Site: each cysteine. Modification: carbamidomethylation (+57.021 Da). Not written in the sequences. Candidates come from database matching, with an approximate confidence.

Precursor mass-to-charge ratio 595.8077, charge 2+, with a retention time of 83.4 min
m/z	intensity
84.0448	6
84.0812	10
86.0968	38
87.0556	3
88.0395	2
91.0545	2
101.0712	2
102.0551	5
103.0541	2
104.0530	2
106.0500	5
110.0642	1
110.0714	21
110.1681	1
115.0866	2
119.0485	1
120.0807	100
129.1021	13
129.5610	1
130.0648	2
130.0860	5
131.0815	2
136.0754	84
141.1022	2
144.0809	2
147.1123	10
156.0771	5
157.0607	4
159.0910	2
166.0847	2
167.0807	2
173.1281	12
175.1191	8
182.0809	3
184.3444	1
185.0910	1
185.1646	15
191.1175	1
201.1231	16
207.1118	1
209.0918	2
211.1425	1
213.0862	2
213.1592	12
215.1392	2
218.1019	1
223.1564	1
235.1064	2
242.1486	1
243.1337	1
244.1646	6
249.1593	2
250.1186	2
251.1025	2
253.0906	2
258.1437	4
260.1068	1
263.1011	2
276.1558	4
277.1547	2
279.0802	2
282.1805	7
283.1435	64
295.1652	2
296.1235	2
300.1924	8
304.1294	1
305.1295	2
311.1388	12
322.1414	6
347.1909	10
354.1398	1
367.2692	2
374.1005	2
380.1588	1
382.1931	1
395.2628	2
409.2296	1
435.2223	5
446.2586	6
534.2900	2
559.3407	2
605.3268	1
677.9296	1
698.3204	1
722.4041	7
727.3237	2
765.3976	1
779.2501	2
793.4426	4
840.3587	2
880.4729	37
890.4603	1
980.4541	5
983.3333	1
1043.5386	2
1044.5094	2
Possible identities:
#1 FYSAYLVAEK (99%)
PTMs: none | Precursor mass error: -0.9 ppm | Share of listed intensity explained: 72% | Bonds covered: 9 of 9 | Observed mass: 1189.601 Da
Annotation:
  147.1123 y1
  276.1558 y2
  347.1909 y3
  446.2586 y4
  559.3407 y5
  722.4041 y6
  793.4426 y7
  880.4729 y8
  1043.5386 y9
  311.1388 b2
  1044.5094 b9
  129.1021 y1-H2O
  130.0860 y1-NH3
  258.1437 y2-H2O
  380.1588 b3-H2O
  283.1435 a2
  185.1646 LV-CO internal
  207.1118 AY-CO internal
  213.1592 LV internal
  235.1064 AY internal
  249.1593 YL-CO internal
  251.1025 YS internal
  277.1547 YL internal
  304.1294 YSA-H2O internal
  322.1414 YSA internal
  435.2223 SAYL internal
  84.0448 immonium E-H2O
  84.0812 immonium K-NH3
  86.0968 immonium L/I
  102.0551 immonium E
  120.0807 immonium F
  136.0754 immonium Y

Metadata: The biological source of the sample is Homo sapiens. Recorded for this sample: strain: K562; treatment: none (nuclear proteome); extract: nuclear extract, FASP digest; method: label-free, SAX fractionation; fraction: SAX pH 5. Fragmentation: HCD.